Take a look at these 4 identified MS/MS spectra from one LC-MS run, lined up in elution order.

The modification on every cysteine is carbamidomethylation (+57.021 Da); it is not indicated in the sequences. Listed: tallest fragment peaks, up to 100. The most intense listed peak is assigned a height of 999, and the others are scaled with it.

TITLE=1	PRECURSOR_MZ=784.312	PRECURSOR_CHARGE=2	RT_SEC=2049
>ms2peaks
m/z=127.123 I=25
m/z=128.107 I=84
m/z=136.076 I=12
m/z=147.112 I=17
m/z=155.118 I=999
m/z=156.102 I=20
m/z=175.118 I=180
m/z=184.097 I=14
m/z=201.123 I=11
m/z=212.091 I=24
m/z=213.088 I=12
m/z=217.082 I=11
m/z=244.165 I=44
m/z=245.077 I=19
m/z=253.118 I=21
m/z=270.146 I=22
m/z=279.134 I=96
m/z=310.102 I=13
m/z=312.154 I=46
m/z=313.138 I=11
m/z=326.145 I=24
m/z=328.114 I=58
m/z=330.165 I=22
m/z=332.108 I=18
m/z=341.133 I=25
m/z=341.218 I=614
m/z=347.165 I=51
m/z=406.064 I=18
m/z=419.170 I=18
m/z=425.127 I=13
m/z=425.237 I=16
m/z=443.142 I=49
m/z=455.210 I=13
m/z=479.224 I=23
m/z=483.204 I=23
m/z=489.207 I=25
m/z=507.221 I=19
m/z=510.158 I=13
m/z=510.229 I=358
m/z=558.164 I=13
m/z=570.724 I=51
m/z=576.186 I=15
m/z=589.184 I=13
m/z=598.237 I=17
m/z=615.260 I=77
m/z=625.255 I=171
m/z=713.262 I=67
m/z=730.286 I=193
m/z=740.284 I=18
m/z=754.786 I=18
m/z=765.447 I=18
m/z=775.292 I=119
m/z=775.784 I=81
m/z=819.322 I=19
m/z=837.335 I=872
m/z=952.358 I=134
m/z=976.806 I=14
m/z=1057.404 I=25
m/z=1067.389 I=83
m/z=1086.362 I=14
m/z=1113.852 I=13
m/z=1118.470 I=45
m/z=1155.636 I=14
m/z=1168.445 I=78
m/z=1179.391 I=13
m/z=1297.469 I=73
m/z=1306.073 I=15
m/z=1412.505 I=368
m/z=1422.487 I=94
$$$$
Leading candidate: (+42.01)-LDETDDPDDYGDR
Confidence: 90%
Residues the ladder does not order: G11-D12
Ion assignments: 128.107 = a1, 136.076 = immonium Y, 156.102 = b1, 175.118 = y1, 213.088 = internal DP, 217.082 = internal TD, 245.077 = internal DE, 253.118 = b2-H2O, 328.114 = internal DDP, 332.108 = internal TDD, 347.165 = y3, 419.170 = y7 2+, 443.142 = internal DDPD, 483.204 = b4-H2O, 510.229 = y4, 598.237 = b5-H2O, 625.255 = y5, 713.262 = b6-H2O, 740.284 = y6, 775.292 = p-H2O 2+, 775.784 = p-NH3 2+, 819.322 = y7-H2O, 837.335 = y7, 952.358 = y8, 1067.389 = y9, 1168.445 = y10, 1297.469 = y11, 1412.505 = y12

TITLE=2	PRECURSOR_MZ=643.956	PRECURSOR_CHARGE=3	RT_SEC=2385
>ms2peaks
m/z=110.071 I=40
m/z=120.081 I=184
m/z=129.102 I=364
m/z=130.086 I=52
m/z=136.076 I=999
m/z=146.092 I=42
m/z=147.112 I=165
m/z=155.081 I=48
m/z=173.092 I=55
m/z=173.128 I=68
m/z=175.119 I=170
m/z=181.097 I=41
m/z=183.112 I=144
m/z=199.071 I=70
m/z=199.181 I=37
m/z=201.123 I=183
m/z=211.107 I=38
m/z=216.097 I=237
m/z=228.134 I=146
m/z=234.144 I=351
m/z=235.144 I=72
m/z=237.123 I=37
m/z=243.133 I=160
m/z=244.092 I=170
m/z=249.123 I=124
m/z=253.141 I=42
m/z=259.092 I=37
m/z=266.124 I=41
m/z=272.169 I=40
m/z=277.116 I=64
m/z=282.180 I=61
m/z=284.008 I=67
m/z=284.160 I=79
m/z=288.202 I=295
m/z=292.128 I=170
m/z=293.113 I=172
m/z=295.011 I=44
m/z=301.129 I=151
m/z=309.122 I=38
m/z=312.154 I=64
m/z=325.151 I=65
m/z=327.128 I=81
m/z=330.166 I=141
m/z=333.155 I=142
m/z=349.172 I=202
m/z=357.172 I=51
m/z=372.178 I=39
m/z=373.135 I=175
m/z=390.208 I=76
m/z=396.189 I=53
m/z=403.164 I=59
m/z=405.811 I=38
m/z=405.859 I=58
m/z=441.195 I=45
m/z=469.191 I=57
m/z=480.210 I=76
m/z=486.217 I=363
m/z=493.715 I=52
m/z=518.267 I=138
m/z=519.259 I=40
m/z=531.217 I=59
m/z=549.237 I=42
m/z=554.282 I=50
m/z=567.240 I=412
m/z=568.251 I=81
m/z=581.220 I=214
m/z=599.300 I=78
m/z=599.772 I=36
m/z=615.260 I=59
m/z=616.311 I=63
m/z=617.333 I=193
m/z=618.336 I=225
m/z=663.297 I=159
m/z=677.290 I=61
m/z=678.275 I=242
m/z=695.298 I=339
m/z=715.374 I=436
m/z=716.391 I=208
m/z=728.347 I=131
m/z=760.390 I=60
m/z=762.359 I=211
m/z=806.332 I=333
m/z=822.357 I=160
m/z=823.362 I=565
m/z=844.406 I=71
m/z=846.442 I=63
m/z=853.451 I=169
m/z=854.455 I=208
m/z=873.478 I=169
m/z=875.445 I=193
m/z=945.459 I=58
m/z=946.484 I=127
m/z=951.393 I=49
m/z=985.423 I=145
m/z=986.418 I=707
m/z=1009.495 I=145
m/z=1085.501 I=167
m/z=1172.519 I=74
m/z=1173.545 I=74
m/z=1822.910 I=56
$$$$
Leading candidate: INEELESQYQQSMDSK as its M+1 isotope
Confidence: 90%
Residues the ladder does not order: I1-N2, S7-Q8
Ion assignments: 129.102 = y1-H2O, 130.086 = y1-NH3, 136.076 = immonium Y, 147.112 = y1, 211.107 = b2-NH3, 228.134 = b2, 234.144 = y2, 312.154 = internal LES-H2O, 330.166 = internal LES, 349.172 = y3, 357.172 = b3, 372.178 = internal EEL, 373.135 = internal NEE, 469.191 = b4-NH3, 480.210 = y4, 486.217 = b4, 493.715 = y8 2+, 549.237 = y5-H2O, 567.240 = y5, 599.300 = b5, 677.290 = y6-H2O, 678.275 = y6-NH3, 695.298 = y6, 728.347 = b6, 806.332 = y7-NH3, 823.362 = y7, 986.418 = y8

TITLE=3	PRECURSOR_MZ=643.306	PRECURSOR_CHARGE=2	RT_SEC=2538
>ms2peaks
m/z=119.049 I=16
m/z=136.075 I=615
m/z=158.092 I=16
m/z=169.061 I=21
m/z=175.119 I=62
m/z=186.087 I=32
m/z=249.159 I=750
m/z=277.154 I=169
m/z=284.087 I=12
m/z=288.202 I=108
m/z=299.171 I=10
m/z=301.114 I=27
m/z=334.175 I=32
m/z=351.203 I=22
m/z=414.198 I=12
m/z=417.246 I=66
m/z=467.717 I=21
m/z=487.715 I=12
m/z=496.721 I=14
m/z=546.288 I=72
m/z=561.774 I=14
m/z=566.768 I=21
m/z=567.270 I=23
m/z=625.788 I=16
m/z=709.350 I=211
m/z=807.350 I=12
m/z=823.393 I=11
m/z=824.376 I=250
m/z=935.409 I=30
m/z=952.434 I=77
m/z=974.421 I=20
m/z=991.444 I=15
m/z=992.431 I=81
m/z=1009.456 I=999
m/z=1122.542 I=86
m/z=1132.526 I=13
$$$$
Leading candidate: YLGQDYEQ(+0.98)LR
Confidence: 99%
Residues the ladder does not order: none
Ion assignments: 136.075 = immonium Y, 158.092 = y1-NH3, 175.119 = y1, 186.087 = internal GQ, 249.159 = a2, 277.154 = b2, 288.202 = y2, 299.171 = internal LGQ, 301.114 = internal GQD, 334.175 = b3, 414.198 = internal LGQD, 417.246 = y3, 467.717 = y7-H2O 2+, 496.721 = y8-NH3 2+, 546.288 = y4, 561.774 = y9 2+, 709.350 = y5, 807.350 = y6-NH3, 824.376 = y6, 935.409 = y7-NH3, 952.434 = y7, 991.444 = y8-H2O, 992.431 = y8-NH3, 1009.456 = y8, 1122.542 = y9

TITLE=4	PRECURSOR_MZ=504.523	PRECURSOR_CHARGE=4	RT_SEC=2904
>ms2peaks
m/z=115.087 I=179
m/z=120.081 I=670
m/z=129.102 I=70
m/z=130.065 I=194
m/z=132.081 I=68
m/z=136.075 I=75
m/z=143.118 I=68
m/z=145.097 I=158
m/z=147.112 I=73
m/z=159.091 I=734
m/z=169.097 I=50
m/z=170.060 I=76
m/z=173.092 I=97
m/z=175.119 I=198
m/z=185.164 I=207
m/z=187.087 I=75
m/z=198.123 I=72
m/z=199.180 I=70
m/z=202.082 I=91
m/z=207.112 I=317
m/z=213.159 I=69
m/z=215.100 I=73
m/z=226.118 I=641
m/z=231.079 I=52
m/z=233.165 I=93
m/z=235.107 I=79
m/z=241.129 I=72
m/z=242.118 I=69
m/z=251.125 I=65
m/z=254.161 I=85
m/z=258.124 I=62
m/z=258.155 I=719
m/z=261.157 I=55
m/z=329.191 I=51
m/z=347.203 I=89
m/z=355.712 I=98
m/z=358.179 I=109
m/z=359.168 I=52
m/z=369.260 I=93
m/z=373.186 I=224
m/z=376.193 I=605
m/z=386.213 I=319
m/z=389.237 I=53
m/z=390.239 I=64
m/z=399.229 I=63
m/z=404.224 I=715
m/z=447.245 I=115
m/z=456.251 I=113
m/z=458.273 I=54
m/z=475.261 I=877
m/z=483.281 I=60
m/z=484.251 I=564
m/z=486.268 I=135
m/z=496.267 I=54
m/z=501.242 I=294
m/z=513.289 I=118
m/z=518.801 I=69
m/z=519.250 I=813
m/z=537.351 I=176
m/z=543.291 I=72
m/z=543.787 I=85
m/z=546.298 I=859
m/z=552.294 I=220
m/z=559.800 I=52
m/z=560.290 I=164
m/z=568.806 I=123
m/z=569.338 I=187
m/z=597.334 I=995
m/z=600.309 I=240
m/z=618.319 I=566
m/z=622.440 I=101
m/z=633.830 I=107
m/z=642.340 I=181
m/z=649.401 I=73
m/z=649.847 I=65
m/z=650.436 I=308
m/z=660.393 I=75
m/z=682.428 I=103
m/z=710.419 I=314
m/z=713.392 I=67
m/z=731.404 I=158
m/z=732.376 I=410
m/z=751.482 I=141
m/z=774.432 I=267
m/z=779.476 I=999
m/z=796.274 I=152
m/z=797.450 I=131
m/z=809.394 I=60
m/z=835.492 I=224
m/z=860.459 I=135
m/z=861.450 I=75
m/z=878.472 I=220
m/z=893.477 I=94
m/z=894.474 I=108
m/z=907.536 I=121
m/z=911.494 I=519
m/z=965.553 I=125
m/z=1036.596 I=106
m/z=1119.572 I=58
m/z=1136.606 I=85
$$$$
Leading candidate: RPTELLSNPQFIVDGATR as its M+1 isotope
Confidence: 90%
Residues the ladder does not order: R1-P2, T3-E4, P9-Q10, A16-T17
Ion assignments: 120.081 = immonium F, 145.097 = internal AT-CO, 173.092 = internal AT, 175.119 = y1, 185.164 = internal IV-CO, 198.123 = internal PQ-CO, 202.082 = internal SN, 213.159 = internal IV, 215.100 = internal VD, 226.118 = internal PQ, 251.125 = y5-H2O 2+, 254.161 = b2, 258.155 = y2-H2O, 329.191 = y3-H2O, 347.203 = y3, 355.712 = b6 2+, 373.186 = internal PQF, 386.213 = y4-H2O, 399.229 = b7 2+, 404.224 = y4, 447.245 = b8-H2O 2+, 456.251 = b8 2+, 484.251 = b4, 486.268 = internal PQFI, 496.267 = b9-NH3 2+, 501.242 = y5-H2O, 519.250 = y5, 543.291 = y10-H2O 2+, 543.787 = y10-NH3 2+, 552.294 = y10 2+, 559.800 = b10-H2O 2+, 560.290 = b10-NH3 2+, 568.806 = b10 2+, 569.338 = a5, 597.334 = b5, 600.309 = y6-H2O, 618.319 = y6, 633.830 = b11-NH3 2+, 642.340 = b11 2+, 682.428 = a6, 710.419 = b6, 713.392 = y7-H2O, 731.404 = y7, 797.450 = b7, 860.459 = y8-H2O, 861.450 = y8-NH3, 878.472 = y8, 893.477 = b8-H2O, 894.474 = b8-NH3, 911.494 = b8, 1119.572 = b10-NH3, 1136.606 = b10

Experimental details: Species sampled: Homo sapiens. The sample was digested using trypsin. Which fragmentation method? HCD.